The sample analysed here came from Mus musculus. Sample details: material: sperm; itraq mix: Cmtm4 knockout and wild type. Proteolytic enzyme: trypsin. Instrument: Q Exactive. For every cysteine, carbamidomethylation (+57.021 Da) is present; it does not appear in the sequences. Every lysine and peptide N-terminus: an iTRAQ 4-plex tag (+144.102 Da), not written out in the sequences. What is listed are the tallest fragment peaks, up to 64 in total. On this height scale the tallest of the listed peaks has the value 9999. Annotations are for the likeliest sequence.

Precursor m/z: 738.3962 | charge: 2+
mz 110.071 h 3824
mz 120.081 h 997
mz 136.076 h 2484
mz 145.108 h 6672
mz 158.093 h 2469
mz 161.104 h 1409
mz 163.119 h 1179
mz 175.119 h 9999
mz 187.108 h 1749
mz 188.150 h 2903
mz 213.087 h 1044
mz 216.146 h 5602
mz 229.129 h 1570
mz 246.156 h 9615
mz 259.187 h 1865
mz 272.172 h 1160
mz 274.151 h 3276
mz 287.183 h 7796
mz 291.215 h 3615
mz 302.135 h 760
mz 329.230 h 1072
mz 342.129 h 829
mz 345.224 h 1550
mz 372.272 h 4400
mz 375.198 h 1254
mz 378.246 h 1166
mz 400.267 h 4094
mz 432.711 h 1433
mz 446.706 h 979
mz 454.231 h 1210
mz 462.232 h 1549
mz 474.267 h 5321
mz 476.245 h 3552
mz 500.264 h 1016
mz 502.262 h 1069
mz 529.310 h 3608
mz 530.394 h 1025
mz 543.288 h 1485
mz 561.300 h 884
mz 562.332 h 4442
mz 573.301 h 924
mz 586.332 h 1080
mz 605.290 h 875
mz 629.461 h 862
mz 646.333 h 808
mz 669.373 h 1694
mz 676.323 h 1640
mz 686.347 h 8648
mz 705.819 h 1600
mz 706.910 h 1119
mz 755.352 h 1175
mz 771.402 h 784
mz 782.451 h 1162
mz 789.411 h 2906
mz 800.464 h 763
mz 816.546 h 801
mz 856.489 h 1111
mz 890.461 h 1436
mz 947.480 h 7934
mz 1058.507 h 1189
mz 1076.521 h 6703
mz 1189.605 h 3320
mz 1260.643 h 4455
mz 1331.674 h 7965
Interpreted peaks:
* 175.119 = y1 +R
* 246.156 = y2 +A
* 375.198 = y3 +E
* 476.245 = y4 +T
* 605.290 = y5 +E
* 676.323 = y6 +A
* 789.411 = y7 +L
* 890.461 = y8 +T
* 947.480 = y9 +G
* 1076.521 = y10 +E
* 1189.605 = y11 +L
* 1260.643 = y12 +A
* 216.146 = b1 +A
* 287.183 = b2 +A
* 400.267 = b3 +L
* 529.310 = b4 +E
* 586.332 = b5 +G
* 800.464 = b7 +TL
* 158.093 = y1-NH3
* 229.129 = y2-NH3
* 771.402 = y7-H2O
* 1058.507 = y10-H2O
* 669.373 = b6-H2O
* 782.451 = b7-H2O
* 188.150 = a1
* 259.187 = a2
* 372.272 = a3
* 302.135 = int. AET
* 145.108 = tag ion
Candidate peptides:
#1 AALEGTLAETEAR - firm
Formula: C59[13C]3H106N17[15N]O23 | Calculated monoisotopic mass: 1474.7749 Da | Precursor mass error: +2.0 ppm | Explained intensity: 59% | Backbone bonds with an ion: 12 of 12 | Protein's organism: Mus musculus | Measured neutral mass: 1474.778 Da | Order not fixed by the main ion series: none